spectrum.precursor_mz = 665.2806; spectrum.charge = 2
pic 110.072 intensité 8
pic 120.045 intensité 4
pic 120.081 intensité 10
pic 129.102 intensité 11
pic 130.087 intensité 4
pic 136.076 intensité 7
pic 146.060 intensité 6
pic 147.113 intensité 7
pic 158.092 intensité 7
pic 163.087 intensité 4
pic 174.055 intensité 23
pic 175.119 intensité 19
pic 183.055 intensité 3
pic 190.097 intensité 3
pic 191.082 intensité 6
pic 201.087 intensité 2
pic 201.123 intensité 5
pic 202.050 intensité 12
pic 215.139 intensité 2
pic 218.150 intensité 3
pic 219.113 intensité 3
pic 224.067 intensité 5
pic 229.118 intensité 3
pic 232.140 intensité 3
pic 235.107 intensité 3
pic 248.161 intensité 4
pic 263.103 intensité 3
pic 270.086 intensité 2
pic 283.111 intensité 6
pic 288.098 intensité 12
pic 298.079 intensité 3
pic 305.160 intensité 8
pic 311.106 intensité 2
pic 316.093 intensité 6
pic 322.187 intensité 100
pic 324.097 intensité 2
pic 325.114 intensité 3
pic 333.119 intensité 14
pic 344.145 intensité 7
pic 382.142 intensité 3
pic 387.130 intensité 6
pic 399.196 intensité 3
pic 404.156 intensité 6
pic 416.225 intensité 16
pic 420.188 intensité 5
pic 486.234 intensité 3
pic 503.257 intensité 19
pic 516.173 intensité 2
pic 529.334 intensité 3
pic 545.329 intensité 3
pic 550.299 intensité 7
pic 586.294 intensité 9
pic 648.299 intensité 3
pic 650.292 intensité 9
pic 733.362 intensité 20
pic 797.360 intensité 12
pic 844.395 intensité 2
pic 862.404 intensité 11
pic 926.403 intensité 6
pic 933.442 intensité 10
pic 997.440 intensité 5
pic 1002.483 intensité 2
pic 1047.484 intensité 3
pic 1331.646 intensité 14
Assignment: W[Dioxidation]NAEFM[Oxidation]SPSGR
Reliability: strong
Next best: nothing close
Modified residues: dioxidation on W1 and oxidation on M6
Precursor mass error: +0.8 ppm
Cleavages seen: 8 of 10
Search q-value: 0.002
Observed mass: 1328.547 Da
Order not fixed by the main ion series: W1-N2, P8-S9
Peaks accounted for: imm F (120.081), y1-NH3 (158.092), y1 (175.119), a1 (191.082), y2 (232.140), b2-NH3 (316.093), b2 (333.119), internal FM[Oxidation]S (382.142), b3-NH3 (387.130), y4-NH3 (399.196), b3 (404.156), y4 (416.225), y5-NH3 (486.234), y5 (503.257), b4-NH3 (516.173), y6-CH4SO (586.294), y6 (650.292), y7-CH4SO (733.362), y7 (797.360), y8-CH4SO (862.404), y8 (926.403), y9-CH4SO (933.442), y9 (997.440), y10-CH4SO (1047.484)

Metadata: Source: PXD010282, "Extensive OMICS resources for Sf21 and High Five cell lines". The study covers Spodoptera frugiperda and Trichoplusia ni. The sample: strain: Sf21; material: cells; extract: tryptic peptides, high pH reversed-phase prefractionated; method: MaxQuant Andromeda peak list, HCD FTMS. The proteins underwent trypsin digestion. Fragment peaks have been charge-reduced to 1+ wherever their charge could be determined.